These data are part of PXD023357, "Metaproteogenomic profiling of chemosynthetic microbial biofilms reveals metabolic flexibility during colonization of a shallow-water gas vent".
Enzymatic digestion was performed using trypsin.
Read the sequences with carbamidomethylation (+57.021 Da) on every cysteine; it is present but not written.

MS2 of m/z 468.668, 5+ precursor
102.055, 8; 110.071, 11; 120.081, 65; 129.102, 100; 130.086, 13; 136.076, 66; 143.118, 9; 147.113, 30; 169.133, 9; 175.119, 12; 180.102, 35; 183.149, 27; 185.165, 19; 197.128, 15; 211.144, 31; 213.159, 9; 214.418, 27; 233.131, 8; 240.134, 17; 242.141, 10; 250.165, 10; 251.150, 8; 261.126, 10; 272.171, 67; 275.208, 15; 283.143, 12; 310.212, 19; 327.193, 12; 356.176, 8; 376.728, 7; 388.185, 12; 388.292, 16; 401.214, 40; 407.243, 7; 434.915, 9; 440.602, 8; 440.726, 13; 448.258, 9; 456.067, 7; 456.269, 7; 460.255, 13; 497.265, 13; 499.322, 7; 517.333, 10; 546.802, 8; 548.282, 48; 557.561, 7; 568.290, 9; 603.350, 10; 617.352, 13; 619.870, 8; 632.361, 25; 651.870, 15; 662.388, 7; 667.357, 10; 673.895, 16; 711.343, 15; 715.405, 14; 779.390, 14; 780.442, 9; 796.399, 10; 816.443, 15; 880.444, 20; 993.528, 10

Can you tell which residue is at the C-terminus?
K = lysine.

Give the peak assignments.
102.055 [immonium E], 110.071 [immonium H], 129.102 [y1-H2O], 130.086 [y1-NH3], 147.113 [y1], 197.128 [b2-CH4SO], 233.131 [a2], 250.165 [y4-H2O++], 261.126 [b2], 275.208 [y2], 310.212 [b3-CH4SO], 388.292 [y3], 407.243 [int HGLV], 434.915 [y11+++], 440.726 [y7++], 497.265 [y8++], 499.322 [y4-H2O], 517.333 [y4], 546.802 [y9++], 568.290 [b5], 619.870 [y11-CH4SO++], 632.361 [y5], 651.870 [y11++], 673.895 [b12++], 779.390 [y6], 780.442 [b7], 816.443 [y7-CH4SO], 880.444 [y7], 993.528 [y8]

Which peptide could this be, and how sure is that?
LM[+15.9949]IHGLVEKPIVLTM[+15.9949]DELKK, probability 0.99